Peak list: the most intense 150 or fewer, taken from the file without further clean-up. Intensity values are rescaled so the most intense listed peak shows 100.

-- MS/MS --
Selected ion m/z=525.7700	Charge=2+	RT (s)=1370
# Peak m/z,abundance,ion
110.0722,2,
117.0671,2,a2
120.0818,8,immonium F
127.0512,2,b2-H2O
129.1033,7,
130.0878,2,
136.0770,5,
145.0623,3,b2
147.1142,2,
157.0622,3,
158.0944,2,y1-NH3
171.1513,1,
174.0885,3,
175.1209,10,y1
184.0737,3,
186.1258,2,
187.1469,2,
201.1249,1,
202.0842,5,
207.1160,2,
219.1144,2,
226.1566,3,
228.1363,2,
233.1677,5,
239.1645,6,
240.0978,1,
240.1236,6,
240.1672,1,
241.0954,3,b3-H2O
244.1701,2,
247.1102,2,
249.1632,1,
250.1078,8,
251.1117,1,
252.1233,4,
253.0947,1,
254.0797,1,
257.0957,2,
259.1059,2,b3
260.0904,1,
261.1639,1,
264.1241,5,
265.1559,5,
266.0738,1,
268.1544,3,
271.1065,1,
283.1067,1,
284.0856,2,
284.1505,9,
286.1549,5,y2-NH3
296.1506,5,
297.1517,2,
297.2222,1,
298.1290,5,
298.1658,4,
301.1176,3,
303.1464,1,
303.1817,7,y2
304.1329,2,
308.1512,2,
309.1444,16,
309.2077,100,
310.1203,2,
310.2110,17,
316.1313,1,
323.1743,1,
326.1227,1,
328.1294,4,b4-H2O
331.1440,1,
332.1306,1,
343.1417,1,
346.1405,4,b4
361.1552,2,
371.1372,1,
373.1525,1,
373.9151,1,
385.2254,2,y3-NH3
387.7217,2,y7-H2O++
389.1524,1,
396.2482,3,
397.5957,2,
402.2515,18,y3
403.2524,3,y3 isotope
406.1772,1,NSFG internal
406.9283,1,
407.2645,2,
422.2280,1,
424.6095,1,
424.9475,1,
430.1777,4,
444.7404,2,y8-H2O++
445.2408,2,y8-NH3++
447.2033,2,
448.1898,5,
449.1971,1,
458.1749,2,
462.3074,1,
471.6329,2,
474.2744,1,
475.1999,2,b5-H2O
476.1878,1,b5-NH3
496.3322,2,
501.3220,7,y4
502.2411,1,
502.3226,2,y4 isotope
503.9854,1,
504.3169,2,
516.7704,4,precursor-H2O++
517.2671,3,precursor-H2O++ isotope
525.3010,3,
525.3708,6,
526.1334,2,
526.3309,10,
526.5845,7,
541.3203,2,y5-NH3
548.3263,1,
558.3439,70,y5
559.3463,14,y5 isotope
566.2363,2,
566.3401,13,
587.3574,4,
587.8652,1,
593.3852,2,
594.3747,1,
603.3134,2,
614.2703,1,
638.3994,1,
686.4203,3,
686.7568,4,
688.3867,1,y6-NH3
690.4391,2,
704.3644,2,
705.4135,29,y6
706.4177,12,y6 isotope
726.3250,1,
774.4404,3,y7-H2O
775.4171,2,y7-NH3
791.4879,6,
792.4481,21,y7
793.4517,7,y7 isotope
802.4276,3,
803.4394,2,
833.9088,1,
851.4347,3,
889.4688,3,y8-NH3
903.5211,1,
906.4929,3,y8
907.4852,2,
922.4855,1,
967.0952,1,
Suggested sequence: GSNSFGVVQR
Reliability: 99%
Calculated monoisotopic mass: 1049.5254 Da; Mass error: +0.0 ppm; Bonds covered: 8 of 9; Neutral mass: 1049.525 Da

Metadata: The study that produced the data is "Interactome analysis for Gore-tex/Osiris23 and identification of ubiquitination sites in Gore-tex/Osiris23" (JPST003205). Biological source: Drosophila melanogaster. Proteolytic enzyme: trypsin.